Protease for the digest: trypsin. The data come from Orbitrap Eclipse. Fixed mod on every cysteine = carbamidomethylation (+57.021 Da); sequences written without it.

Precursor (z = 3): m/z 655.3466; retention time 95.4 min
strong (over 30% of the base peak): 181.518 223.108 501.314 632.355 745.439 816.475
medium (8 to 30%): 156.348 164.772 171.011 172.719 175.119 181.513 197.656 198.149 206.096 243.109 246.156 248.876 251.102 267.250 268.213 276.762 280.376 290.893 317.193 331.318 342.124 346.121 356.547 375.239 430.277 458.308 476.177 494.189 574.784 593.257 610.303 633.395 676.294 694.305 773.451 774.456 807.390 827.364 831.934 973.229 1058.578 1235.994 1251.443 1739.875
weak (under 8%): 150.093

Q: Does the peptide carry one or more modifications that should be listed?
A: Negative.

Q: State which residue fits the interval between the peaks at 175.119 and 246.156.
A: A gap of 71.037 fits alanine (A), residue mass 71.037.

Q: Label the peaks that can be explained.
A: 632.36: y6, 745.44: y7, 816.48: y8, 223.11: a2, 501.31: y5, 243.11: int NQ, 430.28: y4, 1058.58: y10, 251.10: b2, 317.19: y3, 593.26: b6, 494.19: b5, 175.12: y1, 476.18: b5-H2O, 676.29: b7-H2O, 246.16: y2, 807.39: b8, 694.31: b7

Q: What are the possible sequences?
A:
- SYDGAVTLVNQAIMALAAR - 0.99

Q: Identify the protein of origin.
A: Cilia- and flagella-associated protein 46 (CFAP46, A8ICS9), residues 1868 to 1886.

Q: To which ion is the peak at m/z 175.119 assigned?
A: m/z 175.119: y1, the last residue (R), charge 1+.